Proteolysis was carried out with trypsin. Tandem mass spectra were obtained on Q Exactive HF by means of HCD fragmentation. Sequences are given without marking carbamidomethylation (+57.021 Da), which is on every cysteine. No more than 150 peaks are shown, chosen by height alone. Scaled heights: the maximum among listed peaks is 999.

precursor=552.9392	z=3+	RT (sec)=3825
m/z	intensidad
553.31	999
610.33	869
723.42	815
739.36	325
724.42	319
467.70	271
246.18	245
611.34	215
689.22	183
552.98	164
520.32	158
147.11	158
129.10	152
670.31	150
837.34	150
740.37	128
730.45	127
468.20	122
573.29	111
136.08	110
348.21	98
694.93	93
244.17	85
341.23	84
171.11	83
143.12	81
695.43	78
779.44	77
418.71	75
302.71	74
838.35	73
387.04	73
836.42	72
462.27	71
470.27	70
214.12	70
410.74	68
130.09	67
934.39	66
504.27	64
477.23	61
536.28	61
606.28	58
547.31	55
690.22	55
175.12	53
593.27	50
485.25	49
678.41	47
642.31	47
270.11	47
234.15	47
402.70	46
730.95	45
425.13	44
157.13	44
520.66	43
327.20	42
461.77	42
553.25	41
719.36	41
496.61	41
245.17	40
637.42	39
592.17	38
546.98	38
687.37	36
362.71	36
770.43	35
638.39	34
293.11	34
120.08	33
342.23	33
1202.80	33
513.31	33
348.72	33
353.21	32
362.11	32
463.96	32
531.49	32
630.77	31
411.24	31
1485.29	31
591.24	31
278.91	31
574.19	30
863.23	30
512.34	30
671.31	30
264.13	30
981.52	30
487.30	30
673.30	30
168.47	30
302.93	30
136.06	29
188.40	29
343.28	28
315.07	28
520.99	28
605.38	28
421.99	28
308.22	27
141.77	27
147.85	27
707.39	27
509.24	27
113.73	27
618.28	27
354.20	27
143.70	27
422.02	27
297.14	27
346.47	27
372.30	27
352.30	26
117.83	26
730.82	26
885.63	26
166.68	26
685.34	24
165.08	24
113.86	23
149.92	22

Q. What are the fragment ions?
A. [(129.10, "y1-H2O"), (130.09, "y1-NH3"), (147.11, "y1"), (157.13, "a2"), (246.18, "y2"), (270.11, "internal PGD"), (341.23, "b3"), (342.23, "b3 isotope"), (353.21, "b7-H2O++"), (362.11, "internal PPS(+79.97)"), (410.74, "b8++"), (411.24, "b8++ isotope"), (418.71, "y8-H3PO4++"), (467.70, "y8++"), (468.20, "y8++ isotope"), (573.29, "y5"), (574.19, "internal PPS(+79.97)PD"), (592.17, "internal PS(+79.97)PDD"), (610.33, "b6"), (611.34, "b6 isotope"), (642.31, "y6-H3PO4"), (689.22, "internal PPS(+79.97)PDD"), (690.22, "internal PPS(+79.97)PDD isotope"), (695.43, "a7"), (723.42, "b7"), (724.42, "b7 isotope"), (739.36, "y7-H3PO4"), (740.37, "y7-H3PO4 isotope"), (836.42, "y8-H3PO4"), (837.34, "y7"), (838.35, "y7 isotope"), (934.39, "y8")]

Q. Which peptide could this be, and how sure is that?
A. ALRPGDLPPS(+79.97)PDDVK
How sure: firm
Not ruled out: n/a

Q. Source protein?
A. Tripartite motif-containing protein 3 (TRIM3, O75382), residues 418 to 432.

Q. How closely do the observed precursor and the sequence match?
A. With a calculated m/z of 552.9379, the error comes to +2.3 ppm.